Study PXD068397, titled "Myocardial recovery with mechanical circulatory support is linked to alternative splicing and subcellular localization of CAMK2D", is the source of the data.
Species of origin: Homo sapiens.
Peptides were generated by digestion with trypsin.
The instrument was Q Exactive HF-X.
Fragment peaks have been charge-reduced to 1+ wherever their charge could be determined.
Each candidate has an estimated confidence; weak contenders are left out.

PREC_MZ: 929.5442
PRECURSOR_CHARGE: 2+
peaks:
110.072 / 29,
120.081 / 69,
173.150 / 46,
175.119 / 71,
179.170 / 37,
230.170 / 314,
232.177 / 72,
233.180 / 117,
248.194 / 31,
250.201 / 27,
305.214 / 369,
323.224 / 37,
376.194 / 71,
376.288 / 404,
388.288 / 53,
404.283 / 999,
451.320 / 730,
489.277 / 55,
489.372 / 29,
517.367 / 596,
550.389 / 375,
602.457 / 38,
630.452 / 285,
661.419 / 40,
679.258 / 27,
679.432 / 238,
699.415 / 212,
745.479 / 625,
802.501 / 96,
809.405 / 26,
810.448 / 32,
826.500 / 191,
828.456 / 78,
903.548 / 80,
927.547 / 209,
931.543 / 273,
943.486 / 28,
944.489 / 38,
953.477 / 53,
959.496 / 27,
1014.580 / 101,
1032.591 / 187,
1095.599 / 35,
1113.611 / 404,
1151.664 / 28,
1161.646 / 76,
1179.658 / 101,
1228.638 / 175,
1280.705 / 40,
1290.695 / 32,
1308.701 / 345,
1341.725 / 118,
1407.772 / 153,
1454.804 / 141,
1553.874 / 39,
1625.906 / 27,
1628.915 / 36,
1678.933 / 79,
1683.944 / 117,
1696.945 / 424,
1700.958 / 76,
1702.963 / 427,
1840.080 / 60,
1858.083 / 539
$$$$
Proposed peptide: (tmtpro)-VLLDGETFEVK(tmtpro)
Match confidence: 99%
Modified residues: a TMTpro tag on the N-terminus and a TMTpro tag on K11; Monoisotopic mass: 1857.0745 Da; Error: -0.3 ppm; Explained intensity: 75%; Bond coverage: 10 of 10; Organism: Homo sapiens; Precursor neutral mass: 1857.074 Da; Termini: one end was not made by the enzyme
Labelled peaks: 120.081 [immonium F]; 305.214 [cleaved tag]; 376.288 [a1]; 404.283 [b1]; 451.320 [y1]; 489.372 [a2]; 517.367 [b2]; 550.389 [y2]; 602.457 [a3]; 630.452 [b3]; 661.419 [y3-18]; 679.432 [y3]; 745.479 [b4]; 802.501 [b5]; 826.500 [y4]; 903.548 [a6]; 927.547 [y5]; 931.543 [b6]; 1014.580 [b7-18]; 1032.591 [b7]; 1095.599 [y7-18]; 1113.611 [y7]; 1151.664 [a8]; 1161.646 [b8-18]; 1179.658 [b8]; 1228.638 [y8]; 1280.705 [a9]; 1290.695 [b9-18]; 1308.701 [b9]; 1341.725 [y9]; 1407.772 [b10]; 1454.804 [y10]; 1858.083 [prec]